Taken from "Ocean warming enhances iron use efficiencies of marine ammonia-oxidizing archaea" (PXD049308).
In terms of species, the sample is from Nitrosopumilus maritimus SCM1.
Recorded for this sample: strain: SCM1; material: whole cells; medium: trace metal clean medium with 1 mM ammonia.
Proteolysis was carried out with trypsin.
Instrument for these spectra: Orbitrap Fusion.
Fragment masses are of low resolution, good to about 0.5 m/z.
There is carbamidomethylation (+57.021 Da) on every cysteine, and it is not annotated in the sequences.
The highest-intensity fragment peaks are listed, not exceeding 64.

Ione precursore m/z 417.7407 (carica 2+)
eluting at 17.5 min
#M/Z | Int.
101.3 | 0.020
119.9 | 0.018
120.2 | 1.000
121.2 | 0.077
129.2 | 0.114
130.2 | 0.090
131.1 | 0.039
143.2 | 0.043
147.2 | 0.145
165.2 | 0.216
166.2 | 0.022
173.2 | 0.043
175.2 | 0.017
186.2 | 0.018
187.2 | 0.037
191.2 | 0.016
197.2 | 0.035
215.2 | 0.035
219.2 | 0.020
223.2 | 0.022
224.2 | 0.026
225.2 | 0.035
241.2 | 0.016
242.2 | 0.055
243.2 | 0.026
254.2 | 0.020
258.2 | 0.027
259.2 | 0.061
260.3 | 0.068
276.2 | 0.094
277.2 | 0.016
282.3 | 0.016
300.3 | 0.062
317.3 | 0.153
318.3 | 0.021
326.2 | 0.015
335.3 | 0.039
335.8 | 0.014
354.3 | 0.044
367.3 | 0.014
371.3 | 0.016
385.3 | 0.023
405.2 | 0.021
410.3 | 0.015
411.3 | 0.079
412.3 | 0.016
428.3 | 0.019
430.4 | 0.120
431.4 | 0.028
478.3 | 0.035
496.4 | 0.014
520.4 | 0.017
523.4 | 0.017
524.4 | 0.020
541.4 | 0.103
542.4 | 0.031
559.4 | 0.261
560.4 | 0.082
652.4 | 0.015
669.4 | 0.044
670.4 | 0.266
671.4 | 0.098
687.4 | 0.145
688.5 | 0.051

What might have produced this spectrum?
FQELGLK
Confidence: near certain
Runners-up: none close

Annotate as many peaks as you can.
y1-H2O	129.2
y1	147.2
y2-H2O	242.2
b2-H2O	258.2
b2-NH3	259.2
y2	260.3
b2	276.2
y3-NH3	300.3
y3	317.3
b3	405.2
y4	430.4
y4 isotope	431.4
y5-H2O	541.4
y5	559.4
y5 isotope	560.4
y6-H2O	669.4
b6-H2O or y6-NH3	670.4
y6	687.4
b6	688.5

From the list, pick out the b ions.
b2, b3 and b6.